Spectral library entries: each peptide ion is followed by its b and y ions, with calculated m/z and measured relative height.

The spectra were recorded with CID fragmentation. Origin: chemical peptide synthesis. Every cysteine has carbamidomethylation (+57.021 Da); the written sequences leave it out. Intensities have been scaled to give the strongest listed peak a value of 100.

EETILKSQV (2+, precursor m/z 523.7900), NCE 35
231.140	3	y4²⁺
246.145	4	y2
259.092	8	b2
333.177	11	y3
344.224	6	y6²⁺
357.705	4	b6²⁺
360.140	4	b3
394.747	7	y7²⁺
401.221	2	b7²⁺
459.269	2	y8²⁺
461.272	92	y4
465.251	20	b8²⁺
473.224	8	b4
574.356	100	y5
586.308	9	b5
687.440	13	y6
714.403	3	b6
788.488	22	y7
801.435	5	b7
929.494	5	b8

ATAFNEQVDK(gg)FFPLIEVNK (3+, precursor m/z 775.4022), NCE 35
245.137	1	y4²⁺
261.156	5	y2
301.679	2	y5²⁺
358.221	2	y6²⁺
360.224	3	y3
391.198	3	b4
406.747	16	y7²⁺
480.282	9	y8²⁺
489.267	7	y4
505.241	7	b5
553.816	2	y9²⁺
602.351	8	y5
609.791	3	b10²⁺
634.283	5	b6
674.885	15	y10²⁺
683.325	11	b11²⁺
715.435	7	y6
732.398	14	y11²⁺
756.859	23	b12²⁺
762.342	7	b7
805.386	3	b13²⁺
812.488	100	y7
845.962	5	y13²⁺
861.410	15	b8
910.483	9	y14²⁺
918.470	6	b15²⁺
959.556	21	y8
967.505	8	y15²⁺
976.437	8	b9
982.991	12	b16²⁺
1032.526	5	b17²⁺
1041.039	11	y16²⁺
1076.557	20	y17²⁺
1089.547	3	b18²⁺
1106.625	6	y9
1218.575	1	b10
1348.762	2	y10
1365.643	4	b11
1512.712	4	b12

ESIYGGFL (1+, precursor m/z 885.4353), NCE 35
279.170	3	y2
330.166	7	b3
393.213	7	y4
493.229	15	b4
550.251	5	b5
556.277	88	y5
607.272	54	b6
669.361	22	y6
754.341	100	b7
756.393	2	y7

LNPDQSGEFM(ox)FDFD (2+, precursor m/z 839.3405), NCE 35
281.113	12	y2
325.187	1	b3
396.140	7	y3
440.214	9	b4
543.209	25	y4
568.273	55	b5
655.305	20	b6
690.244	41	y5
712.326	14	b7
841.369	2	b8
966.355	14	y7
988.437	36	b9
1023.376	32	y8
1110.408	100	y9
1135.472	37	b10
1238.467	13	y10
1282.541	21	b11
1353.494	2	y11
1397.568	27	b12
1450.547	9	y12

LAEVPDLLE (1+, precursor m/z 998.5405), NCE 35
413.239	3	b4
510.292	3	b5
586.308	100	y5
625.319	3	b6
685.377	12	y6
738.403	43	b7
814.419	6	y7
851.487	74	b8

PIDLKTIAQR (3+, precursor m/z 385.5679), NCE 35
175.119	11	y1
187.611	20	y3²⁺
211.144	11	b2
244.153	11	y4²⁺
284.179	9	b5²⁺
294.677	9	y5²⁺
303.178	26	y2
326.171	77	b3
334.703	9	b6²⁺
358.724	54	y6²⁺
374.215	91	y3
415.266	57	y7²⁺
439.255	23	b4
472.780	100	y8²⁺
487.299	43	y4
529.322	31	y9²⁺
567.350	43	b5
588.346	31	y5

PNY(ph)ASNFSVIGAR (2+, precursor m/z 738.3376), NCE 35
212.103	7	b2
246.156	5	y2
303.178	57	y3
375.219	18	y7²⁺
416.262	71	y4
432.240	1	y8²⁺
455.133	52	b3
511.275	2	y10²⁺
515.330	36	y5
526.170	45	b4
602.362	100	y6
613.202	12	b5
632.790	3	y11²⁺
689.811	47	y12²⁺
727.245	28	b6
749.430	51	y7
863.473	38	y8
874.313	29	b7
950.505	79	y9
961.345	6	b8
1021.543	57	y10
1060.414	9	b9
1173.498	29	b10
1230.519	3	b11
1264.572	38	y11
1301.556	8	b12
1378.615	6	y12

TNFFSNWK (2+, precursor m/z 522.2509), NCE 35
216.098	47	b2
333.192	9	y2
363.166	30	b3
414.706	11	y6²⁺
447.235	12	y3
471.727	4	y7²⁺
510.235	10	b4
534.267	55	y4
597.267	2	b5
681.336	70	y5
711.310	2	b6
828.404	100	y6
897.389	2	b7
942.447	2	y7

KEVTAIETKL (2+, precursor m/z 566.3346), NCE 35
258.145	9	b2
260.197	17	y2
357.213	22	b3
361.245	65	y3
436.740	2	b8²⁺
458.261	12	b4
490.287	27	y4
500.787	8	b9²⁺
529.298	23	b5
603.371	22	y5
642.382	53	b6
674.408	20	y6
771.425	100	b7
775.456	42	y7
872.472	77	b8
874.524	57	y8
1000.567	12	b9
1003.567	77	y9

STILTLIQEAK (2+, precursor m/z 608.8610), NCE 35
189.087	2	b2
218.150	4	y2
302.171	16	b3
347.193	18	y3
415.255	25	b4
458.279	6	y8²⁺
475.251	39	y4
514.821	25	y9²⁺
516.303	16	b5
565.345	1	y10²⁺
588.335	59	y5
629.387	21	b6
701.419	46	y6
742.471	24	b7
802.467	100	y7
870.529	15	b8
915.551	56	y8
999.572	8	b9
1028.635	17	y9
1070.609	15	b10

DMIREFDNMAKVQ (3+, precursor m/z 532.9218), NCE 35
246.145	5	y2
247.075	13	b2
288.662	4	y5²⁺
345.684	5	y6²⁺
360.159	3	b3
374.240	16	y3
445.277	100	y4
454.203	7	b7²⁺
476.731	3	y8²⁺
516.260	6	b4
541.253	2	y9²⁺
576.317	51	y5
612.263	6	b10²⁺
619.303	18	y10²⁺
645.302	4	b5
675.845	53	y11²⁺
676.310	65	b11²⁺
690.360	10	y6
725.844	10	b12²⁺
792.371	6	b6
805.387	5	y7
907.398	9	b7
1021.441	13	b8